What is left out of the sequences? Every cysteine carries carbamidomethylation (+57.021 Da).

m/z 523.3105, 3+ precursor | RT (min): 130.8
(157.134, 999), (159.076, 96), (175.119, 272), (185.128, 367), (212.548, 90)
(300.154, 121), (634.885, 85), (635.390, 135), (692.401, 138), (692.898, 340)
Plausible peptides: {"ALDALDEVIALIRR": "low"}
Fragment ions:
| m/z | ion |
|---|---|
| 175.119 | y1 |
| 634.885 | y11^2 |
| 692.401 | y12^2 |
| 185.128 | b2 |
| 300.154 | b3 |
| 157.134 | a2 |

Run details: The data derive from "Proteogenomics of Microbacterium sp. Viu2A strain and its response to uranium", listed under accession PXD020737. The sample derives from Microbacterium sp. Recorded for this sample: strain: Viu2A. Digestion: trypsin. Measured on Q Exactive HF.